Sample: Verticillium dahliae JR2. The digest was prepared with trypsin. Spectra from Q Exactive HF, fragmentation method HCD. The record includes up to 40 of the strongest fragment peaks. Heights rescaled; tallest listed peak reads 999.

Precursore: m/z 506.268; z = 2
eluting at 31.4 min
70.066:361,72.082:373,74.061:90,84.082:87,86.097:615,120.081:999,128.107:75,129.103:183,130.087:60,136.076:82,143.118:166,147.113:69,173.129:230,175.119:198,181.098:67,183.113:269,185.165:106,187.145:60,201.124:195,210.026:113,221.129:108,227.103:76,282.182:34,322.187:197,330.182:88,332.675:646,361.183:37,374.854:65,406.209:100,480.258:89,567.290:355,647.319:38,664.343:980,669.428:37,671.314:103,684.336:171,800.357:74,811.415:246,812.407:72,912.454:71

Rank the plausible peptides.
VTFPSGTFR
Match confidence: 0.99
Competing matches: none

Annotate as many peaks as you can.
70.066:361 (P immonium),72.082:373 (V immonium),74.061:90 (T immonium),84.082:87 (unknown),86.097:615 (unknown),120.081:999 (F immonium),128.107:75 (unknown),129.103:183 (unknown),130.087:60 (unknown),136.076:82 (unknown),143.118:166 (unknown),147.113:69 (unknown),173.129:230 (a2),175.119:198 (y1),181.098:67 (unknown),183.113:269 (b2-H2O),185.165:106 (unknown),187.145:60 (unknown),201.124:195 (b2),210.026:113 (unknown),221.129:108 (unknown),227.103:76 (unknown),282.182:34 (unknown),322.187:197 (y2),330.182:88 (b3-H2O),332.675:646 (y6^2+),361.183:37 (unknown),374.854:65 (unknown),406.209:100 (y7^2+),480.258:89 (y4),567.290:355 (y5),647.319:38 (y6-NH3),664.343:980 (y6),669.428:37 (unknown),671.314:103 (unknown),684.336:171 (unknown),800.357:74 (unknown),811.415:246 (y7),812.407:72 (unknown),912.454:71 (y8)